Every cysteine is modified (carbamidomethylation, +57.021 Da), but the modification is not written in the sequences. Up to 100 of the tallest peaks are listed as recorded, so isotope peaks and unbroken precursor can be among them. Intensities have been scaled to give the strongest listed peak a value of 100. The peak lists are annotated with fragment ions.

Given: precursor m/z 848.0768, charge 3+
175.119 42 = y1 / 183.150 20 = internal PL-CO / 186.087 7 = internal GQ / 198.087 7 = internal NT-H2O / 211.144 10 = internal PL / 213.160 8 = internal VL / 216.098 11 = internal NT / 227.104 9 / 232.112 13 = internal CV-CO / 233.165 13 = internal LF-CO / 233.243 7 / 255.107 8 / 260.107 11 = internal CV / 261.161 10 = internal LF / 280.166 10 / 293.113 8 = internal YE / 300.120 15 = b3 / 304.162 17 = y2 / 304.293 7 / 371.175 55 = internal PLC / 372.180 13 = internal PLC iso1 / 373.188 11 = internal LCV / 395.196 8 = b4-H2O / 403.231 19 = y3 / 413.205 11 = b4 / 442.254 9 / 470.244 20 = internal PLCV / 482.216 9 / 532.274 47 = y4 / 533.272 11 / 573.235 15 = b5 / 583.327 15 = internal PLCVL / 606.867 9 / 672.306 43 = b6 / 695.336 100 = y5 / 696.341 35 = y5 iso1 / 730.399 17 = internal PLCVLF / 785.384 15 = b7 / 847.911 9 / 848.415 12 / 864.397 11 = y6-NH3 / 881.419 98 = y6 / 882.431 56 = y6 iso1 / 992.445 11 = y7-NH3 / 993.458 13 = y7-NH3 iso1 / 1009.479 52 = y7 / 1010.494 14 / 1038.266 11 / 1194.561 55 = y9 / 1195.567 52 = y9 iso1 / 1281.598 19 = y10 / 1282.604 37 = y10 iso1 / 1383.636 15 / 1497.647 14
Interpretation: SDPLCVLFLNTSGQQWYEVER selected as M+1 (90%)
Elemental formula: C113H169N29O36S | Explained intensity: 87% | Bond coverage: 14 of 20 | Protein match: Copine-3 (CPNE3, O75131) | Protein's organism: Homo sapiens | Precursor neutral mass: 2541.209 Da (M+1 peak) | Residues the ladder does not order: S1-P3, F8-T11, G13-Q14

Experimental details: Biological source: Homo sapiens. Experimental condition: material: colon mucosa biopsy; clinical group: rheumatoid arthritis, gastrointestinal healthy; method: label-free LC-MS/MS, Q Exactive Plus, positive DDA. The protease here was trypsin. Fragmentation was carried out by HCD.